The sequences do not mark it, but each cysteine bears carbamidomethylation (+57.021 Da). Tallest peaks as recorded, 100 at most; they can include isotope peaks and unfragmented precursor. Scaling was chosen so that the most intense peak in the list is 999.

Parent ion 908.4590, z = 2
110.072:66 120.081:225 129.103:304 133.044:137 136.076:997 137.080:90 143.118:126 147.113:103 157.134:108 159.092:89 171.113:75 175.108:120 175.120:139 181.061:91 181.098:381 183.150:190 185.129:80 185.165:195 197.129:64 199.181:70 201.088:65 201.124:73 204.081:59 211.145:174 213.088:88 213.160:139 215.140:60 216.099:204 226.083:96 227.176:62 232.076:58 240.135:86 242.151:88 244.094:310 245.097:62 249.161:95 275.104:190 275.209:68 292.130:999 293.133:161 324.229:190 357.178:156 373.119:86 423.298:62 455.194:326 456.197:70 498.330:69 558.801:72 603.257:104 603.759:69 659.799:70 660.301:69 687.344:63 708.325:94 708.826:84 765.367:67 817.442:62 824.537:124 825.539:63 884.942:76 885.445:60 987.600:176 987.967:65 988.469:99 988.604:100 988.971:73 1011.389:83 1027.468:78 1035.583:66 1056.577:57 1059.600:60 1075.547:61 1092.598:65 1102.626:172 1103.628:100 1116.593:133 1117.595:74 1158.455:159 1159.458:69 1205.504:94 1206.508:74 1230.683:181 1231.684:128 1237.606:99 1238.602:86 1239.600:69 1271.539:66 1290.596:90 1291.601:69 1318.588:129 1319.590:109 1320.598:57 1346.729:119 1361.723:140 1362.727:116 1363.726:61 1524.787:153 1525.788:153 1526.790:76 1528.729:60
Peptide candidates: {"YQYMQDYGRLPILVG": "99%"}
Modifications: none
Formula: C84H126N20O23S
Monoisotopic mass: 1814.9025 Da
Intensity explained: 49%
Bonds covered: 11 of 14
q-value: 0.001
Neutral mass: 1814.903 Da
Peptide ends: one end was not made by the enzyme
Fragment matches: 136.076 [imm Y], 137.080 [imm Y iso1], 175.108 [y2], 275.104 [b2-NH3], 292.130 [b2], 293.133 [b2 iso1], 324.229 [int(LPI)], 423.298 [int(PILV)], 455.194 [b3], 456.197 [b3 iso1], 498.330 [y5], 603.257 [b9^2], 603.759 [b9^2 iso1], 659.799 [b10^2], 660.301 [b10^2 iso1], 708.325 [b11^2], 708.826 [b11^2 iso1], 824.537 [y8], 825.539 [y8 iso1], 987.600 [y9], 988.604 [y9 iso1], 1102.626 [y10], 1103.628 [y10 iso1], 1205.504 [b9], 1206.508 [b9 iso1], 1230.683 [y11], 1231.684 [y11 iso1], 1290.596 [a10], 1291.601 [a10 iso1], 1318.588 [b10], 1319.590 [b10 iso1], 1320.598 [b10 iso2], 1361.723 [y12], 1362.727 [y12 iso1], 1363.726 [y12 iso2], 1524.787 [y13], 1525.788 [y13 iso1], 1526.790 [y13 iso2], 1528.729 [b12]

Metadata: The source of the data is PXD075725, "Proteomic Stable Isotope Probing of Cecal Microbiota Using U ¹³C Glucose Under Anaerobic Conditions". Sample details: organism: mouse cecal microbiota; treatment: 100% U-13C glucose labelling; medium: deoxygenated M9 medium with 0.3 g/L sodium thioglycolate; setting: anaerobic incubation. For digestion, trypsin was used. Acquisition: HCD on Orbitrap Fusion Lumos.